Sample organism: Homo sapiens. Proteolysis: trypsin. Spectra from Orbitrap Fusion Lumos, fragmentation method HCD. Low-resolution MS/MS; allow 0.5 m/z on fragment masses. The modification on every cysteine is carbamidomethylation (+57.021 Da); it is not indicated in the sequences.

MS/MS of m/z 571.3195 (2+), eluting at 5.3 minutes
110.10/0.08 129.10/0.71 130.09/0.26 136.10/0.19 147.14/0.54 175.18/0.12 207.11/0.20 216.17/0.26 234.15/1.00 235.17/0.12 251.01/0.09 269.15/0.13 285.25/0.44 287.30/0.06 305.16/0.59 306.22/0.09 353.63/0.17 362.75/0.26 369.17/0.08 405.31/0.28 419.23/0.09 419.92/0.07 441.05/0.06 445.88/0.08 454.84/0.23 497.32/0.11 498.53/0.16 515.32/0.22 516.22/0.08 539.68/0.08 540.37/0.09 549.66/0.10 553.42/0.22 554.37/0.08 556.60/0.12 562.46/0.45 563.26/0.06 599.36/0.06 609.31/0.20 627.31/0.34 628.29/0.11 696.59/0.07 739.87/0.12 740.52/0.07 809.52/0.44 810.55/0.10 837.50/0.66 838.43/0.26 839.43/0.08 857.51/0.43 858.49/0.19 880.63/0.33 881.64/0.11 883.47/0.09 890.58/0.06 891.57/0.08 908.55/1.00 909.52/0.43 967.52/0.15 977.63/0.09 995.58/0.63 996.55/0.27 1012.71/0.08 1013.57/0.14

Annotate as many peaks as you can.
147.14 [y1 +K] | 234.15 [y2 +S] | 305.16 [y3 +A] | 515.32 [y5 +PL] | 857.51 [y9] | 1013.57 [y10 +R] | 129.10 [b2 +AG] | 285.25 [b3 +R] | 540.37 [b6 +PGT] | 627.31 [b7 +S] | 362.75 [b8 2+ +P] | 837.50 [b9 +L] | 419.23 [b9 2+] | 908.55 [b10 +A] | 454.84 [b10 2+] | 995.58 [b11 +S] | 216.17 [y2-H2O] | 287.30 [y3-H2O] | 497.32 [y5-H2O] | 609.31 [b7-H2O] | 890.58 [b10-H2O] | 891.57 [b10-NH3] | 977.63 [b11-H2O] | 599.36 [a7] | 967.52 [a11] | 498.53 [b11 2+ or y10-H2O 2+] | 562.46 [parent-H2O 2+] | 516.22 [y5 M+1] | 628.29 [b7 M+1] | 838.43 [b9 M+1] | 858.49 [y9 M+1] | 909.52 [b10 M+1]

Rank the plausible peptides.
AGRPGTSPLASK (99%)

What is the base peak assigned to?
At m/z 234.15: y2, corresponding to the last 2 residues (SK), charge 1+.

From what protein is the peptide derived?
Obscurin (OBSCN, Q5VST9), residues 4823 to 4834.